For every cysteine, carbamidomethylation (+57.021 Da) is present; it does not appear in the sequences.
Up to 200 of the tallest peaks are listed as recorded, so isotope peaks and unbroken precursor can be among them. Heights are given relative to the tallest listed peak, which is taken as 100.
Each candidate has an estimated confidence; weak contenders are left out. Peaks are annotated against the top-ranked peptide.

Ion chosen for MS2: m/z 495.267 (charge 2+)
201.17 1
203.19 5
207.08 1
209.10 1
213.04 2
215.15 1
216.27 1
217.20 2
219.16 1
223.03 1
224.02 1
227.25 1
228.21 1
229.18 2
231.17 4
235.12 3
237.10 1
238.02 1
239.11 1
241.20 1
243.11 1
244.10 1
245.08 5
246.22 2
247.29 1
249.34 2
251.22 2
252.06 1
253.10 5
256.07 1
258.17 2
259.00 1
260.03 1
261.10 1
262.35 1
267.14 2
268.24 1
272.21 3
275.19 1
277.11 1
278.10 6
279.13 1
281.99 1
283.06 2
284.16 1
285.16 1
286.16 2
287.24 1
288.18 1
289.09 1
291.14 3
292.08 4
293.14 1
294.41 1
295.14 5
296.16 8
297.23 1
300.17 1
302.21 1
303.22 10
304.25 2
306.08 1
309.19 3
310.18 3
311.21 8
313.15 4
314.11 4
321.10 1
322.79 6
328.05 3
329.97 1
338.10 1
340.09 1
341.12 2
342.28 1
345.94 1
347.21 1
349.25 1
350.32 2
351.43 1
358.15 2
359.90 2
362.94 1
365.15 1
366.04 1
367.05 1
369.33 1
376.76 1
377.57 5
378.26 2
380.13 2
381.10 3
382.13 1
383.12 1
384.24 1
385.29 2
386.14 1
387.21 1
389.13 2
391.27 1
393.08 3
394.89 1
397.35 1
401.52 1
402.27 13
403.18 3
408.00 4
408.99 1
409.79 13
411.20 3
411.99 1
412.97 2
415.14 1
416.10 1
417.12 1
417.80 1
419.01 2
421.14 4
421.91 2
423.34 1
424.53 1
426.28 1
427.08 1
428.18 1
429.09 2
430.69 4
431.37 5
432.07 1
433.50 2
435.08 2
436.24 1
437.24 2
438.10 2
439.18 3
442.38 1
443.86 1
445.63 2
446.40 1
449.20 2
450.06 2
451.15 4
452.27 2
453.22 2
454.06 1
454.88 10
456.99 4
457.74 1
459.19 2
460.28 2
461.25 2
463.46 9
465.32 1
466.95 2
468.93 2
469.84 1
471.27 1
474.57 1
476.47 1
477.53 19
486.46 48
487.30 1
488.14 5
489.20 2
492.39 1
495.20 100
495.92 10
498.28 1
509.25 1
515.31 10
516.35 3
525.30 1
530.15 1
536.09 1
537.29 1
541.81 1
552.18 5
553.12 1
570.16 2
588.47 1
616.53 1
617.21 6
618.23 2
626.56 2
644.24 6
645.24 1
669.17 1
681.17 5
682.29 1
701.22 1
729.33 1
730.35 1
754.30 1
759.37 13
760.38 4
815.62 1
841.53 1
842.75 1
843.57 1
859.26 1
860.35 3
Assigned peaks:
486.46  prec-H2O++
402.27  y3
759.37  y6
515.31  y4
303.22  y2
322.79  y5++
644.24  y5
203.19  a2
430.69  y7++
760.38  y6 iso1
403.18  y3 iso1
328.05  b3-H2O
516.35  y4 iso1
213.04  b2-H2O
570.16  b5-H2O
645.24  y5 iso1
Best hit: ETDELVKR [firm, 99%]
Formula: C41H72N12O16; Monoisotopic mass: 988.5189 Da; Explained intensity: 22%; Cleavages seen: 6 of 7; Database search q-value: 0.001

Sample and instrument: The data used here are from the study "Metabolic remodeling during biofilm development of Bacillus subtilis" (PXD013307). The sample under study is from Bacillus subtilis subsp. subtilis NCIB 3610 = ATCC 6051 = DSM 10. Recorded for this sample: strain: NCIB 3610; material: pellicle biofilm cells; time: 28 h. The proteins had been digested by trypsin. Frag. method: HCD. Fragment masses are of low resolution, good to about 0.5 m/z.